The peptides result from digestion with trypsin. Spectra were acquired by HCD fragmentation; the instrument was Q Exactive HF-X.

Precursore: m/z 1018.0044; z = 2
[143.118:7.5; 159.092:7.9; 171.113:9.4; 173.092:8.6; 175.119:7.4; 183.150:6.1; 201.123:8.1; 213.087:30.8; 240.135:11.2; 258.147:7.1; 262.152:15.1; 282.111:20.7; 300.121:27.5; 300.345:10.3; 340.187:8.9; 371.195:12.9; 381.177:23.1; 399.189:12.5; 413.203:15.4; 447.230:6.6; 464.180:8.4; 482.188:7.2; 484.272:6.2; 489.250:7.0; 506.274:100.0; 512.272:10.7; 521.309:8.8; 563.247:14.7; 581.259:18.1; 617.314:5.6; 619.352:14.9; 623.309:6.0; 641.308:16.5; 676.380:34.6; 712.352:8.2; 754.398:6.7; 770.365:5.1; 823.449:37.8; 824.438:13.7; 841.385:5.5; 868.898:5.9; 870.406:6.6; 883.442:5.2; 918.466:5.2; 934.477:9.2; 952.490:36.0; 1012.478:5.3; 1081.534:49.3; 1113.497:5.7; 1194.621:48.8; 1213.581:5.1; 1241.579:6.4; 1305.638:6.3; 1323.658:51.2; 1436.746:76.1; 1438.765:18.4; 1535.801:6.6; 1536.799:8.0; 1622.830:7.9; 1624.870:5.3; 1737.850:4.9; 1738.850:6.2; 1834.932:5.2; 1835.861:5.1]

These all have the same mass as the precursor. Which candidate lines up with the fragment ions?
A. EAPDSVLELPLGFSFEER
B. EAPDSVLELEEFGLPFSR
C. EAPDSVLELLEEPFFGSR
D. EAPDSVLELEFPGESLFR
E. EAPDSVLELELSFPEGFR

Final answer: B, EAPDSVLELEEFGLPFSR. Counting the matched b and y ions gives 11 for A, 15 for B, 12 for C, 12 for D and 12 for E.

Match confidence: 99%
Marked peaks: 506.274 y4, 1436.746 y12, 1323.658 y11, 1081.534 y9, 1194.621 y10, 823.449 y7, 952.490 y8, 676.380 y6, 213.087 PD internal, 300.121 PDS internal, 282.111 PDS-H2O internal, 581.259 b6-H2O, 262.152 y2, 619.352 y5, 399.189 PDSV internal, 512.272 PDSVL internal, 171.113 GL internal, 934.477 y8-H2O, 173.092 a2, 712.352 b7, 1536.799 y13 isotope, 1622.830 y14, 143.118 GL-CO internal, 175.119 y1, 482.188 b5-H2O, 489.250 y4-NH3, 1535.801 y13, 1305.638 y11-H2O, 1834.932 y16